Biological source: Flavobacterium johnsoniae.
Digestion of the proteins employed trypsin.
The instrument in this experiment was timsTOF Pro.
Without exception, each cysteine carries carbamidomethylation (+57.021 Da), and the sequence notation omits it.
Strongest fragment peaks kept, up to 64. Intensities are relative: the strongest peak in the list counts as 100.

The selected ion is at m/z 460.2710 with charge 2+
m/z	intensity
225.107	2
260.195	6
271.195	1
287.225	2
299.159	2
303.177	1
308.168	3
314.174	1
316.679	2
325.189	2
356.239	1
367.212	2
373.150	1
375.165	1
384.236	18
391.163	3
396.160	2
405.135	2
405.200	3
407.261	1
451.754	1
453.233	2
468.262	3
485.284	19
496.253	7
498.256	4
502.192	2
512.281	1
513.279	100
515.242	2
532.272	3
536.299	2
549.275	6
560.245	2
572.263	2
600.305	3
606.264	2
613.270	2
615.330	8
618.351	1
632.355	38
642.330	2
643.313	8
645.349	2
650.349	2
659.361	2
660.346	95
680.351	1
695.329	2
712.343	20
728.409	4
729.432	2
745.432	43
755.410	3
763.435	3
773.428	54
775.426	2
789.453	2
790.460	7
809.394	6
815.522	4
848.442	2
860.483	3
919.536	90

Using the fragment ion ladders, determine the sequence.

Taking the precursor at m/z 460.2710 with its charge of 2+, we get a neutral mass of 918.527 Da.

Beginning at water plus a proton (19.018), read the y ions from the C-terminus:
y2 260.195: +241.177 = possibly K + L/I
y3 407.261: +147.066 = F
y4 536.299: +129.038 = E
y5 650.349: +114.050 = N
y6 763.435: +113.086 = L/I
Remaining mass between the last y ion and MH+: 156.10 = R

b-ion series, N-terminus onward, starting at 1.007 (a proton):
b? 384.236: +383.229 = an unassigned stretch
b? 513.279: +129.043 = E
b? 660.346: +147.067 = F
b? 773.428: +113.082 = L/I
What remains between the final b ion and the whole peptide (MH+, less water)? 128.10 = K

The matching peptide is RLNEFLK; 918.529 Da is its calculated mass. The masses do not tell L from I, so that choice is not read from the ladders.

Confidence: confident, 99%
Ion assignments: 513.279 (b4+); 660.346 (b5+); 919.536 (precursor+); 773.428 (b6+); 745.432 (y6-H2O+); 485.284 (a4+); 384.236 (b3+); 643.313 (b5-NH3+); 496.253 (b4-NH3+); 260.195 (y2+); 763.435 (y6+); 755.410 (b6-H2O+); 391.163 (int(NEF)); 642.330 (b5-H2O+); 650.349 (y5+); 316.679 (y5-H2O++); 536.299 (y4+); 367.212 (b3-NH3+); 451.754 (precursor-NH3++); 356.239 (a3+); 407.261 (y3+); 373.150 (int(NEF-H2O))